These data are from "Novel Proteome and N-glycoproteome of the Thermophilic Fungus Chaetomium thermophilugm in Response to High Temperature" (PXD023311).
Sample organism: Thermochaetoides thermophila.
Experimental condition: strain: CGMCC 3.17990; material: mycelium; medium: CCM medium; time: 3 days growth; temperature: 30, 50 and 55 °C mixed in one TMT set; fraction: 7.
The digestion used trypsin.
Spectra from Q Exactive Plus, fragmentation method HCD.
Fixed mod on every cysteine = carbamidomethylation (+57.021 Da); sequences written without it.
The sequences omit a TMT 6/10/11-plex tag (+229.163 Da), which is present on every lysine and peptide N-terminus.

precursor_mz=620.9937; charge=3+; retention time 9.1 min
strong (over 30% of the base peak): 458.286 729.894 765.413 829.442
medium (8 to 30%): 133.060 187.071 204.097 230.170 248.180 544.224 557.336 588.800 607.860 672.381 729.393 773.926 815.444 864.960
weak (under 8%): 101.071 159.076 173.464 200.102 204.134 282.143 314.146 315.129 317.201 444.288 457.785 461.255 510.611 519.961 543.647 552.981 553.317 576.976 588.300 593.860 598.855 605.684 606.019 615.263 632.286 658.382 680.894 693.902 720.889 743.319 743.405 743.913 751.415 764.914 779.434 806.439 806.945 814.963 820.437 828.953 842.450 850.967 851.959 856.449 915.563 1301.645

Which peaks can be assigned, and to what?
y1 133.060
y2 204.097
b1 317.201
b3 461.255
b5 915.563
b5(2+) 458.286
b7(2+) 557.336
b8(2+) 607.860
b9(2+) 672.381
b10(2+) 729.894
b11(2+) 765.413
b12(2+) 829.442
b13(2+) 864.960
y2-17 187.071
y3-18 314.146
y3-17 315.129
b8-18(2+) 598.855
b10-18(2+) 720.889
b12-18(2+) 820.437
b13-17(2+) 856.449
int(AQ) 200.102
int(PTTED) 544.224
int(PTTEDA) 615.263
immonium Q 101.071
cleaved tag 230.170

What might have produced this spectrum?
SSGPKPTTEDAQAN
Estimated confidence: 0.99

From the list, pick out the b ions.
b1, b3, b5, b7, b8, b9, b10, b11, b12 and b13.

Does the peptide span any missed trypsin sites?
Zero missed sites.